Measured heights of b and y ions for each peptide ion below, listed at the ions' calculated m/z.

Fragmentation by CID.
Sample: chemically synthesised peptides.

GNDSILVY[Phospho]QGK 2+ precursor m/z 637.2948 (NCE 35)
x=204.134 y=2 y2
x=287.099 y=4 b3
x=332.193 y=6 y3
x=374.131 y=4 b4
x=450.733 y=1 y7++
x=487.215 y=25 b5
x=494.249 y=2 y8++
x=551.763 y=3 y9++
x=575.223 y=82 y4
x=600.299 y=13 b6
x=608.784 y=3 y10++
x=674.291 y=43 y5
x=699.367 y=33 b7
x=787.375 y=100 y6
x=900.459 y=12 y7
x=942.397 y=6 b8
x=987.491 y=11 y8
x=1070.455 y=4 b9
x=1102.518 y=4 y9
x=1127.477 y=4 b10

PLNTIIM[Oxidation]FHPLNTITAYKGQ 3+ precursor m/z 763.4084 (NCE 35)
x=325.187 y=9 b3
x=332.193 y=3 y3
x=426.235 y=5 b4
x=495.256 y=5 y4
x=539.319 y=9 b5
x=542.286 y=4 b9++
x=566.293 y=5 y5
x=603.330 y=7 y11++
x=647.355 y=6 b11++
x=652.403 y=4 b6
x=667.341 y=19 y6
x=671.859 y=5 y12++
x=704.376 y=7 b12++
x=745.394 y=17 y13++
x=754.900 y=3 b13++
x=780.425 y=4 y7
x=799.438 y=2 b7
x=811.442 y=5 b14++
x=818.911 y=15 y14++
x=861.966 y=3 b15++
x=875.453 y=100 y15++
x=881.473 y=4 y8
x=897.485 y=5 b16++
x=931.995 y=21 y16++
x=946.507 y=2 b8
x=979.016 y=4 b17++
x=982.519 y=22 y17++
x=995.516 y=6 y9
x=1039.541 y=73 y18++
x=1043.064 y=5 b18++
x=1071.574 y=5 b19++
x=1083.566 y=6 b9
x=1096.083 y=11 y19++
x=1108.600 y=2 y10
x=1205.652 y=8 y11

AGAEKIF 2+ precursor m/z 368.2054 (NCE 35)
x=129.066 y=29 b2
x=166.086 y=73 y1
x=200.103 y=15 b3
x=279.170 y=5 y2
x=285.666 y=4 b6++
x=304.176 y=52 y5++
x=329.146 y=10 b4
x=332.687 y=16 y6++
x=407.265 y=17 y3
x=457.241 y=13 b5
x=536.308 y=47 y4
x=570.325 y=100 b6
x=607.345 y=85 y5
x=664.366 y=43 y6

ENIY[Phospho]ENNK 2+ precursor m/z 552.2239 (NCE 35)
x=244.093 y=12 b2
x=261.156 y=9 y2
x=357.177 y=14 b3
x=374.139 y=6 y5++
x=375.199 y=22 y3
x=430.681 y=61 y6++
x=487.703 y=18 y7++
x=504.241 y=55 y4
x=600.207 y=6 b4
x=729.249 y=9 b5
x=747.271 y=100 y5
x=843.292 y=5 b6
x=860.355 y=15 y6
x=957.335 y=8 b7
x=974.398 y=2 y7